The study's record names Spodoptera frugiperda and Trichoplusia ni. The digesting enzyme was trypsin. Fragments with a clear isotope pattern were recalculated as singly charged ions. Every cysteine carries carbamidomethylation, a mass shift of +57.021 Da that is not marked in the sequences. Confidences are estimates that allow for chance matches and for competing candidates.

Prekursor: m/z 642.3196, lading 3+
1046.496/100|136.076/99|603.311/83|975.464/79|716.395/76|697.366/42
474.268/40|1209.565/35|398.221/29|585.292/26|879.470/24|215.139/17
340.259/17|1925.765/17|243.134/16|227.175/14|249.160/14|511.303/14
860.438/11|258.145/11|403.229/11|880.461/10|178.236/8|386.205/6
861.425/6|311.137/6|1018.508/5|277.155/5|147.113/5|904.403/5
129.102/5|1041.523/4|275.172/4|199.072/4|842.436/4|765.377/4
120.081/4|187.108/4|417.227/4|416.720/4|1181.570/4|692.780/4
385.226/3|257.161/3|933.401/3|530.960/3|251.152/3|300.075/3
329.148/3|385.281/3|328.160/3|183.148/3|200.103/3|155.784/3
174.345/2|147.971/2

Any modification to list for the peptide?
No, none to report.

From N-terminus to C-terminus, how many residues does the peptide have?
Peptide length = 16 residues.

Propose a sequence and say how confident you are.
FLHLADYDAYIEAQQK
Chance of being right: 99%

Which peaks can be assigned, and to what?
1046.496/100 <b9>|136.076/99 <immonium Y>|603.311/83 <y5>|975.464/79 <b8>|716.395/76 <y6>|697.366/42 <b6>
474.268/40 <y4>|1209.565/35 <b10>|398.221/29 <b3>|585.292/26 <y5-H2O>|879.470/24 <y7>|215.139/17 <internal IE-CO>
340.259/17 <unknown>|1925.765/17 <unknown>|243.134/16 <internal IE>|227.175/14 <unknown>|249.160/14 <internal YI-CO>|511.303/14 <b4>
860.438/11 <b7>|258.145/11 <y2-NH3>|403.229/11 <y3>|880.461/10 <unknown>|178.236/8 <unknown>|386.205/6 <y3-NH3>
861.425/6 <unknown>|311.137/6 <internal EAQ-H2O>|1018.508/5 <a9>|277.155/5 <internal YI>|147.113/5 <y1>|904.403/5 <unknown>
129.102/5 <y1-H2O>|1041.523/4 <unknown>|275.172/4 <y2>|199.072/4 <unknown>|842.436/4 <b7-H2O>|765.377/4 <unknown>
120.081/4 <immonium F>|187.108/4 <unknown>|417.227/4 <unknown>|416.720/4 <unknown>|1181.570/4 <a10>|692.780/4 <unknown>
385.226/3 <unknown>|257.161/3 <y2-H2O>|933.401/3 <unknown>|530.960/3 <unknown>|251.152/3 <internal LH>|300.075/3 <unknown>
329.148/3 <internal EAQ>|385.281/3 <unknown>|328.160/3 <internal AQQ>|183.148/3 <unknown>|200.103/3 <internal AQ>|155.784/3 <unknown>
174.345/2 <unknown>|147.971/2 <unknown>

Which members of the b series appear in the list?
b3, b4, b6, b7, b8, b9 and b10.

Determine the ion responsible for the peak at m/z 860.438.
m/z 860.438, ion b7, the first 7 residues (FLHLADY), charge 1+.

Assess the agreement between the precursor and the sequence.
That is an error of +0.2 ppm, since the calculated m/z is 642.3195.